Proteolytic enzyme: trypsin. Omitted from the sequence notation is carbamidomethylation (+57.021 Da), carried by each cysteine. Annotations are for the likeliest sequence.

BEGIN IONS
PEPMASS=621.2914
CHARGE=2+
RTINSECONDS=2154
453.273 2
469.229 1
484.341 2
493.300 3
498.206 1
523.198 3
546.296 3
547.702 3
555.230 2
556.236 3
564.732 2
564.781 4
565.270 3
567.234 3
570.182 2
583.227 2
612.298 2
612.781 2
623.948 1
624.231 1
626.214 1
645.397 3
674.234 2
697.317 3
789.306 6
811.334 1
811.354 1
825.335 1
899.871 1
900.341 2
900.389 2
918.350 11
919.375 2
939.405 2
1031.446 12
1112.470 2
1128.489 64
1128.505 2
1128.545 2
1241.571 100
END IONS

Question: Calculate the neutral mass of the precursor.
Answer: That works out to 1240.568 Da: (m/z − 1.00728) × 2.

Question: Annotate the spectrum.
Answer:
b4 453.27
y8-NH3++ 556.24
p-NH3++ 612.78
y5 789.31
y6-H2O 900.34
y6 918.35
b7 939.41
y7 1031.45
y8 1128.49
p 1241.57

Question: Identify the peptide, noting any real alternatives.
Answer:
1. IPLEY[Phospho]GWQR, probability 99%

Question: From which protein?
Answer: Bromodomain adjacent to zinc finger domain protein 2B (BAZ2B, Q9UIF8), residues 747 to 755.

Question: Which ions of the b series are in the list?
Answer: b4 and b7.

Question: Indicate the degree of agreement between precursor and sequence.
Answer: The theoretical value, m/z 621.2894, yields a relative error of +3.3 ppm.

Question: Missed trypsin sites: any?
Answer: None.